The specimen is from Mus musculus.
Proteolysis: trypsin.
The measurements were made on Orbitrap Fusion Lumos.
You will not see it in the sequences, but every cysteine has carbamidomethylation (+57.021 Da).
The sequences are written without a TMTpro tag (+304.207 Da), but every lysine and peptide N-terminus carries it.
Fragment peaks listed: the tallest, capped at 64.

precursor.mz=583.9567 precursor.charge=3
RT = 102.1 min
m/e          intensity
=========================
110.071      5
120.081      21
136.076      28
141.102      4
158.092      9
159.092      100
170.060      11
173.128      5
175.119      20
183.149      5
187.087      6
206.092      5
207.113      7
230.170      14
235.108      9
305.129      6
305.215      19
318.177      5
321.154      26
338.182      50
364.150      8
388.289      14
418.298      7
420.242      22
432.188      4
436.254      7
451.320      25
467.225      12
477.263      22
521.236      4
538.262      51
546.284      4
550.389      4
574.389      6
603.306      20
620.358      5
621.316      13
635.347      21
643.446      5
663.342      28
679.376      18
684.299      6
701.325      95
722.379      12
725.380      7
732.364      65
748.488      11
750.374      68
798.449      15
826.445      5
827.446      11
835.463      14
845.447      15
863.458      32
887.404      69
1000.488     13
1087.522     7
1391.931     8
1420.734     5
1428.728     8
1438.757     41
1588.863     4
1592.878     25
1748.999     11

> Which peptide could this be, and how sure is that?
DGWSLWYAEYR (99%)

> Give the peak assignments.
136.076 (imm(Y)), 158.092 (y(1)-NH3), 159.092 (imm(W)), 175.119 (y(1)), 207.113 (int. YA-CO), 235.108 (int. YA), 305.215 (tag ion), 321.154 (y(2)-NH3), 338.182 (y(2)), 364.150 (int. YAE), 420.242 (b(1)), 467.225 (y(3)), 477.263 (b(2)), 521.236 (y(4)-NH3), 538.262 (y(4)), 635.347 (a(3)), 663.342 (b(3)), 684.299 (y(5)-NH3), 701.325 (y(5)), 722.379 (a(4)), 732.364 (b(4)-H2O), 750.374 (b(4)), 835.463 (a(5)), 845.447 (b(5)-H2O), 863.458 (b(5)), 887.404 (y(6)), 1000.488 (y(7)), 1087.522 (y(8))

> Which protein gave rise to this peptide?
Elongation factor 1-gamma (Eef1g, Q9D8N0), residues 317 to 327.

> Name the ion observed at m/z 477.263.
Identity of m/z 477.263: b(2) - the first 2 residues (DG), charge 1+.

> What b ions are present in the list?
b1, b2, b3, b4 and b5.